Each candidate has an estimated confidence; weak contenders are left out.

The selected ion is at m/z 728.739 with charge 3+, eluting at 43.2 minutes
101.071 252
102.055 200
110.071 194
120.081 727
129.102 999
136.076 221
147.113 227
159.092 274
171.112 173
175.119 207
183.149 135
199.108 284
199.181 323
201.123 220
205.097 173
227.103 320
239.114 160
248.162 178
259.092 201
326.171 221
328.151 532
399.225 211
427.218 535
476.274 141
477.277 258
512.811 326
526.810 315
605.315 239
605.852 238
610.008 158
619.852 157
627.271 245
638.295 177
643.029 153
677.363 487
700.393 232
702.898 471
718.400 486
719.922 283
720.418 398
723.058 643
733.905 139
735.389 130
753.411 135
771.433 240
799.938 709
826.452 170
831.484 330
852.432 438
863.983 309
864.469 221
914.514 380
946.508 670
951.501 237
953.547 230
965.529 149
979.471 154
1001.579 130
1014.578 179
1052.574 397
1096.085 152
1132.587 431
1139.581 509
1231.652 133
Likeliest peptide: LIDRKTPEVWDILEEVTK [high, 99%]
Modifications: none | Calculated monoisotopic mass: 2183.1838 Da | Intensity explained: 44% | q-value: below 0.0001 | Order not shown by the fragments: L1-E8, E15-V16
What each peak is: Imm-E (102.055) | y1-H2O (129.102) | y1 (147.113) | Imm-W (159.092) | a2 (199.181) | y2 (248.162) | PEV internal (326.171) | TPE internal (328.151) | TPEV internal (427.218) | y4 (476.274) | b8^2 (477.277) | b9^2 (526.810) | y5 (605.315) | b10^2 (619.852) | b11^2 (677.363) | y6-H2O (700.393) | y6 (718.400) | precursor-NH3^3 (723.058) | b12^2 (733.905) | y7 (831.484) | y8 (946.508) | b8 (953.547) | y9 (1132.587) | y10 (1231.652)

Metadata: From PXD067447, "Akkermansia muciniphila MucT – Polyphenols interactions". Taxon: Akkermansia muciniphila ATCC BAA-835. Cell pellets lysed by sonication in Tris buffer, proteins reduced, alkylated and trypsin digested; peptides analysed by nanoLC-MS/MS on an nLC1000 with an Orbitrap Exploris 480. Experimental condition: strain: MucT (ATCC BAA-835); material: cells; medium: basal medium; treatment: vehicle control; time: 21 h. The protease here was trypsin. Fragmentation: HCD; instrument: Orbitrap Exploris 480.